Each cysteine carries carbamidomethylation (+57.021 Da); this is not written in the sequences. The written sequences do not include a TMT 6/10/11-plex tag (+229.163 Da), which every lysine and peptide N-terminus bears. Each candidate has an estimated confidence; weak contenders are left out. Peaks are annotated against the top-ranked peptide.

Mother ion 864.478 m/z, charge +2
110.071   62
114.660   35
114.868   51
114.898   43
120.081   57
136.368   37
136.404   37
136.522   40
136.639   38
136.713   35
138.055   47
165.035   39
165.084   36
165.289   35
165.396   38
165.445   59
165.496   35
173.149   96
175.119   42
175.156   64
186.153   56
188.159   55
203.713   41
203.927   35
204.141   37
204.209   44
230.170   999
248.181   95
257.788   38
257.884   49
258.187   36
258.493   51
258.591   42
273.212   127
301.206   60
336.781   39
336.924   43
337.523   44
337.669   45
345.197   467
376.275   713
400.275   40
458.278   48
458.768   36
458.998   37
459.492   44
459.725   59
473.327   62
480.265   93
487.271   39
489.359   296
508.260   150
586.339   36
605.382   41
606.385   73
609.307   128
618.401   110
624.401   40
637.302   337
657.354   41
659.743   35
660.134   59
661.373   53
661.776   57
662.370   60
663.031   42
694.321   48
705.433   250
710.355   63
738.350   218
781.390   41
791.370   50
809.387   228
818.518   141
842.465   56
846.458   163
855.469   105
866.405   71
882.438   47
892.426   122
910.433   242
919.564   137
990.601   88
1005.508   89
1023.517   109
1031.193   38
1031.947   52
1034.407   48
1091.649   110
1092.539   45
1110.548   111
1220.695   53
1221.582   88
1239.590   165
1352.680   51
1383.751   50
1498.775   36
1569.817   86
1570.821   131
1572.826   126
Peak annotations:
- y1, 376.275
- y2, 489.359
- y3, 618.401
- y4, 705.433
- y5, 818.518
- y6, 919.564
- y7, 990.601
- y8, 1091.649
- y9, 1220.695
- y10, 1383.751
- b1, 345.197
- b2, 508.260
- b3, 637.302
- b4, 738.350
- b5, 809.387
- b6, 910.433
- b7, 1023.517
- b8, 1110.548
- b9, 1239.590
- b10, 1352.680
- b5-18, 791.370
- b6-18, 892.426
- b7-18, 1005.508
- b8-18, 1092.539
- b9-18, 1221.582
- a2, 480.265
- a3, 609.307
- a4, 710.355
- a5, 781.390
- a6, 882.438
- parent-18^2, 855.469
- tag ion, 230.170
Proposed peptide: DYETATLSEIK
Confidence in the match: 99%
Modifications: only the fixed ones
Theoretical neutral mass: 1726.9395 Da
Matched intensity: 62%
Bonds covered: 10 of 10
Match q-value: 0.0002
From protein: Alpha-actinin-1 (Actn1, Q7TPR4)
Location: 421-431
Species: Mus musculus
Observed mass: 1726.941 Da

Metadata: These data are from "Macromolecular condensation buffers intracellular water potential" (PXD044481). This one is from Mus musculus. Lysis in urea, Lys-C/trypsin digestion, TMT10plex labelling, pooled, basic pH reverse-phase fractionation into 18 fractions, nanoLC-MS/MS on Q Exactive Plus, data-dependent acquisition. Sample conditions: material: primary lung fibroblasts; tmt channels: control, hypoosmotic, hyperosmotic, low temperature, high temperature (duplicates) mixed in one run. The proteins underwent trypsin digestion. Peptide fragmentation: HCD.